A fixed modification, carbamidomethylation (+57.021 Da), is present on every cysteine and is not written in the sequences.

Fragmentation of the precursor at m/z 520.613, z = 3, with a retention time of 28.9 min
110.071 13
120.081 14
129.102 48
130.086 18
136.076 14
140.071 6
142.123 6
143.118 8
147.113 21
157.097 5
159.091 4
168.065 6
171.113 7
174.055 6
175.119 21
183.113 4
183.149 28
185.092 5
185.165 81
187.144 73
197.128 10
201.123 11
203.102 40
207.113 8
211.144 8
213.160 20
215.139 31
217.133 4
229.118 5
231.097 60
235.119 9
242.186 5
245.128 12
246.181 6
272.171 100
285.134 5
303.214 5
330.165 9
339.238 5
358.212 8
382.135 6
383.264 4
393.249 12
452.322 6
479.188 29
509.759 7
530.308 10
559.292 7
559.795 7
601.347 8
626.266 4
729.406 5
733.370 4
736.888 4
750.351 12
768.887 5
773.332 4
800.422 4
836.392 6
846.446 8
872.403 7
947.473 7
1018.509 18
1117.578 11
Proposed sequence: VITEVAW(diox)QAHFVK (prob. 0.90)
PTMs: dioxidation on W7; Molecular formula: C73H110N18O20; Calculated monoisotopic mass: 1558.8144 Da; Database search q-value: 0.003
Fragment assignments:
110.071 13 imm. H
120.081 14 imm. F
129.102 48 y1-H2O
130.086 18 y1-NH3
136.076 14 ?
140.071 6 ?
142.123 6 ?
143.118 8 ?
147.113 21 y1
157.097 5 ?
159.091 4 imm. W
168.065 6 ?
171.113 7 ?
174.055 6 ?
175.119 21 ?
183.113 4 ?
183.149 28 ?
185.092 5 ?
185.165 81 a2
187.144 73 ?
197.128 10 y3++
201.123 11 ?
203.102 40 ?
207.113 8 ?
211.144 8 ?
213.160 20 b2
215.139 31 ?
217.133 4 ?
229.118 5 ?
231.097 60 ?
235.119 9 ?
242.186 5 ?
245.128 12 ?
246.181 6 y2
272.171 100 ?
285.134 5 ?
303.214 5 ?
330.165 9 TEV internal
339.238 5 ?
358.212 8 ?
382.135 6 ?
383.264 4 ?
393.249 12 y3
452.322 6 ?
479.188 29 ?
509.759 7 y8++
530.308 10 y4
559.292 7 y9++
559.795 7 y9++ 13C
601.347 8 y5
626.266 4 ?
729.406 5 y6
733.370 4 ?
736.888 4 ?
750.351 12 ?
768.887 5 ?
773.332 4 ?
800.422 4 ?
836.392 6 ?
846.446 8 ?
872.403 7 ?
947.473 7 y7
1018.509 18 y8
1117.578 11 y9

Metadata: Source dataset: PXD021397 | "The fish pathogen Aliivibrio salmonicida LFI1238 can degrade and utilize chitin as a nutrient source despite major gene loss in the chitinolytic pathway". The sample material stems from Aliivibrio salmonicida LFI1238. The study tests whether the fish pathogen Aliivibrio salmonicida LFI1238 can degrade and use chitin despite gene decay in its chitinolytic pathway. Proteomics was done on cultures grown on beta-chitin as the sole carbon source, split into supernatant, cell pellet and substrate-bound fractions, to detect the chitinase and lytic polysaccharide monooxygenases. Proteins were cut into peptides with trypsin. Spectra from Q Exactive, fragmentation method HCD.